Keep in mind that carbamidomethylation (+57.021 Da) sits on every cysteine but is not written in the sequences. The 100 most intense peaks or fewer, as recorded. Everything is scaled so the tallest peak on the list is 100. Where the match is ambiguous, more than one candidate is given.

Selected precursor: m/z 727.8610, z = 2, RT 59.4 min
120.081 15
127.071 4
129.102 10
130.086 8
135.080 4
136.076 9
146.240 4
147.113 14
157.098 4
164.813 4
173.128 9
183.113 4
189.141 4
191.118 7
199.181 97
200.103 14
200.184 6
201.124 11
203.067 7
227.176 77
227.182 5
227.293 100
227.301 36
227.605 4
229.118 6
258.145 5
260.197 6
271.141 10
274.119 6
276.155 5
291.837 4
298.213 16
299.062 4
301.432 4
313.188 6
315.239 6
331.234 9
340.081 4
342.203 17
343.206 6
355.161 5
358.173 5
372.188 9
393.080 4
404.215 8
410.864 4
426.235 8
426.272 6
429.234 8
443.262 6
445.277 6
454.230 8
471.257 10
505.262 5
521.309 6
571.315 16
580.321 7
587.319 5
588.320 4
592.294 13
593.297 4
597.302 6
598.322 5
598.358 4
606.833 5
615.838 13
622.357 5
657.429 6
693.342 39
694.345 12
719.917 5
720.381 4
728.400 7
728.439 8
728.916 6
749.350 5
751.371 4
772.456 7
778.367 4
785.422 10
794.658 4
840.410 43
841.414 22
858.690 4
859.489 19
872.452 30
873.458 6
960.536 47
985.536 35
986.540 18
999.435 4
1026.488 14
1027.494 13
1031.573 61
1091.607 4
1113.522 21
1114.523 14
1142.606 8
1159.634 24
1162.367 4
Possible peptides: {"LLDSWFTSTQEK": 0.99}
Mass error: -1.0 ppm | Backbone bonds with an ion: 10 of 11 | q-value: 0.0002 | Source protein: Protein jagunal homolog 1 (JAGN1, Q8N5M9) | Residues: 169-180 | Taxon: Homo sapiens
Interpreted peaks:
120.081  imm. F
129.102  y1-H2O
130.086  y1-NH3
147.113  y1
199.181  a2
200.184  a2 M+1
227.176  b2
258.145  y2-H2O
276.155  y2
342.203  b3
343.206  b3 M+1
404.215  y3
429.234  b4
505.262  y4
592.294  y5
593.297  y5 M+1
597.302  b5-H2O
693.342  y6
694.345  y6 M+1
840.410  y7
841.414  y7 M+1
1026.488  y8
1027.494  y8 M+1
1113.522  y9
1114.523  y9 M+1

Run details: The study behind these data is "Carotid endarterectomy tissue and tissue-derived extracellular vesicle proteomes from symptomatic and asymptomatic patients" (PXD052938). Sample origin: Homo sapiens. Peptides were produced with trypsin as the protease. Fragmentation: HCD; instrument: Orbitrap Exploris 480.